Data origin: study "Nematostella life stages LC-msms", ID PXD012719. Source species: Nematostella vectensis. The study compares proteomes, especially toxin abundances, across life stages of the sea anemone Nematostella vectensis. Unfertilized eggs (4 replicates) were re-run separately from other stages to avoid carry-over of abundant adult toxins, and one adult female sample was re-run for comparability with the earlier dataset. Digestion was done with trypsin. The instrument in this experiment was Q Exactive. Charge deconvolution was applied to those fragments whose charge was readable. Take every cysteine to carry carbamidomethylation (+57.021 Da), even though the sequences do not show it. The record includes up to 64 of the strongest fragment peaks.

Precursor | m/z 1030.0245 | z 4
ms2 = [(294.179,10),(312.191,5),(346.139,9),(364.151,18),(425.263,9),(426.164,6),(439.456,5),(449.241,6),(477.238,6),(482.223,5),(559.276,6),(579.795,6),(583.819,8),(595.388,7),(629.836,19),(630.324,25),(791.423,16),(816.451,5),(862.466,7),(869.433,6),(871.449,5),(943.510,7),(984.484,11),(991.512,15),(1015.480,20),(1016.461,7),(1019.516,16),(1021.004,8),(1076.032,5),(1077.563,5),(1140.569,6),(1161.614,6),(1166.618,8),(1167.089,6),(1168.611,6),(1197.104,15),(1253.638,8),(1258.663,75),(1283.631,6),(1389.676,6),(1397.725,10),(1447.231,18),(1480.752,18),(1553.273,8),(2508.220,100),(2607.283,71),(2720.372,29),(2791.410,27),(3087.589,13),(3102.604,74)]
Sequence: FTDLFDYLPLTALVDNQIFCLHGGLSPSIDTLDHIR
Match probability: 0.90
Formula: C188H286N46O56S
Bonds covered: 14 of 35
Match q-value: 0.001
Source protein: Serine/threonine-protein phosphatase (NEMVEDRAFT_v1g195622, A7T2Q5)
Taxon: Nematostella vectensis
Termini: one end was not made by the enzyme
Residues the ladder does not order: F1-D3, F5-L8, P9-T11, N16-I18, F19-H22, G23-L25, P27-I29, D30-D33, H34-R36
Ions assigned: y3 (425.263), y7 (869.433), y10 (1166.618), y10++ (583.819), y11 (1253.638), y14 (1480.752), y18++ (1019.516), y21++ (1197.104), y22 (2508.220), y23 (2607.283), y24 (2720.372), y25 (2791.410), y28 (3102.604), b3 (364.151), b4 (477.238), b8 (1015.480), b12 (1397.725), b3-H2O (346.139), a4 (449.241), internal-PLT-H2O (294.179), internal-PLT (312.191), internal-FDY (426.164)